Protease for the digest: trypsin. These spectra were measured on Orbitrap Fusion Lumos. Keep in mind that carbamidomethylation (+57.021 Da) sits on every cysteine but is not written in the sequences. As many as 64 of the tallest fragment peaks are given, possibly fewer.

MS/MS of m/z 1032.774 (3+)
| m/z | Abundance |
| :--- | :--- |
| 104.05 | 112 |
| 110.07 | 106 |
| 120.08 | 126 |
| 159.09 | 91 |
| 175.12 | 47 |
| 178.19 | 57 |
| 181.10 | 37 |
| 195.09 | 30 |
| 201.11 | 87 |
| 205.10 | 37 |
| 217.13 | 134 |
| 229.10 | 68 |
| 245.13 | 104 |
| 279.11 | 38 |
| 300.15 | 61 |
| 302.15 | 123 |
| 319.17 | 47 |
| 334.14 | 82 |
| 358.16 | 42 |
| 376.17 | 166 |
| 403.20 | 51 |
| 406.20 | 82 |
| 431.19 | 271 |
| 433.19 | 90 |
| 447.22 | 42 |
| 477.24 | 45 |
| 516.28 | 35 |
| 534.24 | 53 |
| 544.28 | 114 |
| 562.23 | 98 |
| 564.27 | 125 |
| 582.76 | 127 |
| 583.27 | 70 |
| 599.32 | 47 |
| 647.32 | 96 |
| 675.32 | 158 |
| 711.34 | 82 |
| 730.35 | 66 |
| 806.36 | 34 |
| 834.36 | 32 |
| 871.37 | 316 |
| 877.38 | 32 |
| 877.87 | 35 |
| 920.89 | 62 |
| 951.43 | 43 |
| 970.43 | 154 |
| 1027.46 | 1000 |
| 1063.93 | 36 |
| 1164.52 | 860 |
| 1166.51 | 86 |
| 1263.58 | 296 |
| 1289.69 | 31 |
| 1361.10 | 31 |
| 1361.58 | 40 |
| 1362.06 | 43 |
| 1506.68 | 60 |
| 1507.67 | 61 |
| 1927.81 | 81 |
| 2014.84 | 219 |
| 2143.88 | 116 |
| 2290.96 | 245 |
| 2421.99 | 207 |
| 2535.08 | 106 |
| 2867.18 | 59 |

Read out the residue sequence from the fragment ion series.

The precursor at m/z 1032.774 with charge 3+ has a neutral mass of 3095.300 Da.

Reading the y ions from the C-terminus, with water plus a proton (19.018) as the start:
y1 175.12: +156.10 = R
y3 319.17: +144.05 = possibly G + S (order not shown)
y4 406.20: +87.03 = S
y5 477.24: +71.04 = A
y6 564.27: +87.03 = S
y7 711.34: +147.07 = F
y8 871.37: +160.03 = C(+57.02)
y9 970.43: +99.06 = V
y10 1027.46: +57.03 = G
y11 1164.52: +137.06 = H
y12 1263.58: +99.06 = V
y14 1506.68: +243.10 = possibly D + Q, or E + N, or G + W (order not shown)
y 1927.81: +421.13 = an unread stretch
y 2014.84: +87.03 = S
y 2143.88: +129.04 = E
y 2290.96: +147.08 = F
y 2421.99: +131.03 = M
y 2535.08: +113.09 = L/I
Spacing between the final y ion and MH+: 561.23 = an unread stretch

For the b series, read from the N-terminus and start from a proton (1.007):
b2 229.10: +228.09 = possibly D + L/I, or E + V, or M + P, or N + N (order not shown)
b3 376.17: +147.07 = F
b4 433.19: +57.02 = G
b5 562.23: +129.04 = E
b6 675.32: +113.09 = L/I
b7 806.36: +131.04 = M

These steps get as far as [gap 228.09]FGELMFES[gap 421.13][gap 243.10]VHGVCFSAS[gap 144.05]R, leaving the gaps open. I and L are not distinguished.

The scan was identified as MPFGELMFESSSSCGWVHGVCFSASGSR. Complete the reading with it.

The gap of 228.09 is MP, calculated 228.093.
The gap of 421.13 is SSSC(cam), calculated 421.127.
The gap of 243.10 is GW, calculated 243.101.
The gap of 144.05 is GS, calculated 144.053.
Total: 3095.303 Da calculated, 3095.300 Da from the precursor.

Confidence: confident, 99%
Interpreted peaks:
  104.05 imm M
  110.07 imm H
  120.08 imm F
  159.09 imm W
  175.12 y1
  195.09 internal HG
  201.11 a2
  205.10 internal FG
  229.10 b2
  245.13 y2-NH3
  279.11 internal MF
  300.15 internal GEL
  302.15 y3-NH3
  319.17 y3
  334.14 internal FGE
  358.16 b3-H2O
  376.17 b3
  406.20 y4
  431.19 internal PFGE
  433.19 b4
  447.22 internal FGEL
  477.24 y5
  534.24 a5
  562.23 b5
  564.27 y6
  582.76 y11++
  647.32 a6
  675.32 b6
  711.34 y7
  806.36 b7
  871.37 y8
  877.38 y16++
  920.89 y17++
  970.43 y9
  1027.46 y10
  1063.93 b19++
  1164.52 y11
  1263.58 y12
  1506.68 y14
  1927.81 y18
  2014.84 y19
  2143.88 y20
  2290.96 y21
  2421.99 y22
  2535.08 y23